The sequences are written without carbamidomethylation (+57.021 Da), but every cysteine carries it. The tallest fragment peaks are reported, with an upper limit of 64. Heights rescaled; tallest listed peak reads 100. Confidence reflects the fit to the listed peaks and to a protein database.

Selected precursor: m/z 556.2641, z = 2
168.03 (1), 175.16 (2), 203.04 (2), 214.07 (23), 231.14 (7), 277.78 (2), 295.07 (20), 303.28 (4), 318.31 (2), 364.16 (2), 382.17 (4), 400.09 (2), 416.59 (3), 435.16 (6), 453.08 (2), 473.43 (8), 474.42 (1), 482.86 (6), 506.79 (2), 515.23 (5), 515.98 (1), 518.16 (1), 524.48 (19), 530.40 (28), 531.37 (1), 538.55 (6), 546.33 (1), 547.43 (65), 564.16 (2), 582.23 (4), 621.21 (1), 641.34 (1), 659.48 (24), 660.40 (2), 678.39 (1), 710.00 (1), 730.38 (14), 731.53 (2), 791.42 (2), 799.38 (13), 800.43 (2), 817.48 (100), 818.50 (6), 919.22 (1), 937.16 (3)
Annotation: 295.07 is b2, 303.28 is y2, 382.17 is b3, 435.16 is b4-H2O, 453.08 is b4, 473.43 is y4, 474.42 is y4 M+1, 482.86 is y9(2+), 530.40 is y5, 531.37 is y5 M+1, 547.43 is parent-H2O(2+), 564.16 is b5-H2O, 582.23 is b5, 659.48 is y6, 660.40 is y6 M+1, 730.38 is y7, 731.53 is y7 M+1, 799.38 is y8-H2O, 817.48 is y8, 818.50 is y8 M+1
Possible identities:
#1 FM(ox)SAEGGLQR (confidence 0.99)
Mods: oxidation on M2 | Chemical formula: C46H74N14O16S | Share of listed intensity explained: 77% | Precursor neutral mass: 1110.514 Da | Order taken from the database: G7-L8, Q9-R10

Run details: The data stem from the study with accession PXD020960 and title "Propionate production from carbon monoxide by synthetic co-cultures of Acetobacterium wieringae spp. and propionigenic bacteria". The study's record names Acetobacterium wieringae and Anaerotignum neopropionicum DSM 3847. Sample conditions: strain: Acetobacterium wieringae strain JM + Anaerotignum neopropionicum DSM 3847; material: cell pellet; treatment: carbon monoxide with 20 mM acetate; medium: basal medium with 1 mM formate, 0.1 g/L yeast extract, 20 mM acetate, CO/N2/CO2 (50:30:20) headspace; time: day 4; extract: SDS lysate, in-gel trypsin digest; fraction: gel slice 1. Proteins were cut into peptides with trypsin. Data were collected with CID fragmentation on LTQ Orbitrap. Fragment tolerance: 0.5 m/z.